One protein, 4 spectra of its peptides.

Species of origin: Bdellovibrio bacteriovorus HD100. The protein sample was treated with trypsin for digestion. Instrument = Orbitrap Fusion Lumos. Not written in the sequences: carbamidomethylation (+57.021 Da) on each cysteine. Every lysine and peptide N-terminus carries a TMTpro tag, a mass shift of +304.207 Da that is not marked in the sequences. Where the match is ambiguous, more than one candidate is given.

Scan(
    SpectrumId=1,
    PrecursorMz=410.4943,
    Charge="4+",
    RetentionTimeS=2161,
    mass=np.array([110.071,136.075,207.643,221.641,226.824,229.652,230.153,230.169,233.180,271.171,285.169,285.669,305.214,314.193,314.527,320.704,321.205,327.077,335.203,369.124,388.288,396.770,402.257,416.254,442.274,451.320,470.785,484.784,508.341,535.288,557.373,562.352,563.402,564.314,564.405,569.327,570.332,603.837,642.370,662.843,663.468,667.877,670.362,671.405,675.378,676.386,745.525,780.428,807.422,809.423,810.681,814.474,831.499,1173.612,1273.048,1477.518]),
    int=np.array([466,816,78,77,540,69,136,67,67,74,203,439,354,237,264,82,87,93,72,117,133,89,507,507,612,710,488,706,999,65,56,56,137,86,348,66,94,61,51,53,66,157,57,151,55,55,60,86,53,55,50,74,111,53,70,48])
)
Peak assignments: 451.320 (y1), 508.341 (y2), 671.405 (y3), 831.499 (b4), 416.254 (b4^2), 484.784 (b5^2), 557.373 (b2-NH3), 814.474 (b4-NH3), 110.071 (imm. H), 136.075 (imm. Y), 305.214 (whole tag)
First choice: RLQEHYGK 95%

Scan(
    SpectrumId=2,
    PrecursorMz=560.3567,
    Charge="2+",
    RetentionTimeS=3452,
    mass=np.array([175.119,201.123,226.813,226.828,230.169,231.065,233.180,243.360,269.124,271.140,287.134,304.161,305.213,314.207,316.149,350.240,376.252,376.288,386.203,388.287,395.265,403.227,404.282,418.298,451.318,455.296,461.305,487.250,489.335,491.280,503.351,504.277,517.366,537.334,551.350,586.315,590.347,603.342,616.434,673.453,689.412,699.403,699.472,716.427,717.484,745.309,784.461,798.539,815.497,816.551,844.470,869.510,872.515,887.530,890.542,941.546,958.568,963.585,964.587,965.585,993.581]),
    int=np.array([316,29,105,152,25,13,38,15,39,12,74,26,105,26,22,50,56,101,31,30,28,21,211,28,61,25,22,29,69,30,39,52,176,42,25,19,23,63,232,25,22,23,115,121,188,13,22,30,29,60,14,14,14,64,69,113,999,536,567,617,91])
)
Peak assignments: 175.119 (y1), 304.161 (y2), 403.227 (y3), 504.277 (y4), 603.342 (y5), 716.427 (y6), 404.282 (b1), 517.366 (b2), 616.434 (b3), 717.484 (b4), 816.551 (b5), 287.134 (y2-NH3), 386.203 (y3-NH3), 487.250 (y4-NH3), 586.315 (y5-NH3), 699.403 (y6-NH3), 699.472 (b4-H2O), 798.539 (b5-H2O), 376.288 (a1), 551.350 (precursor-H2O^2), 314.207 (internal LVT), 305.213 (whole tag)
First choice: VLVTVER 99%

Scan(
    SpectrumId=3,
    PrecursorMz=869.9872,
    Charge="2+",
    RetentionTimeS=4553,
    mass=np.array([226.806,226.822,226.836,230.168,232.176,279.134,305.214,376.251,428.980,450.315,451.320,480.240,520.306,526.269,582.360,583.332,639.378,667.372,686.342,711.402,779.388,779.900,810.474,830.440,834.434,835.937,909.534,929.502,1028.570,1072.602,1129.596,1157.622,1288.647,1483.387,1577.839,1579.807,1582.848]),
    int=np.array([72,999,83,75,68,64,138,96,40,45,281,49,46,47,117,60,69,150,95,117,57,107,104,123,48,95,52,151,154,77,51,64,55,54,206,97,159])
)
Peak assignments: 451.320 (y1), 582.360 (y2), 711.402 (y3), 810.474 (y4), 909.534 (y5), 1072.602 (y6), 376.251 (b1), 520.306 (b3), 667.372 (b4), 830.440 (b5), 929.502 (b6), 1028.570 (b7), 1157.622 (b8), 1288.647 (b9), 639.378 (a4), 305.214 (whole tag)
First choice: ASGFYVVEMK 99%

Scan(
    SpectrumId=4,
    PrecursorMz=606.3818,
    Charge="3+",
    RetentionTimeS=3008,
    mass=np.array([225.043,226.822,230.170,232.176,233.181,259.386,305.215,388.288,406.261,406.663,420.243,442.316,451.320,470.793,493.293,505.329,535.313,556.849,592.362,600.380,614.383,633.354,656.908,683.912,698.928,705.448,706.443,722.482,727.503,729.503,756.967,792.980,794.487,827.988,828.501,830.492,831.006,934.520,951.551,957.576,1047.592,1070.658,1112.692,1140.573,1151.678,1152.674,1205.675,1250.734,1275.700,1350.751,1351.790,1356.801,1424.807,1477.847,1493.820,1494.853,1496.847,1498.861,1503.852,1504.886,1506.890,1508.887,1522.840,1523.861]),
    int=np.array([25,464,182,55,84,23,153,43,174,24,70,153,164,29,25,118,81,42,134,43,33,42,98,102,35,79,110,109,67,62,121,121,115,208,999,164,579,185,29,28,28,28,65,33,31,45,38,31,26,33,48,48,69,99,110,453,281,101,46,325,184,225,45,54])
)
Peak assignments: 451.320 (y1), 442.316 (y2^2), 1112.692 (y4), 556.849 (y4^2), 656.908 (y6^2), 706.443 (y7^2), 406.261 (b1), 505.329 (b2), 592.362 (b3), 705.448 (b4), 934.520 (b6), 683.912 (b7^2), 600.380 (precursor-H2O^3), 305.215 (whole tag)
First choice: TVSLNDKK 99%

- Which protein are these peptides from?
  Putative lipoprotein (Bd0296, Q6MR05).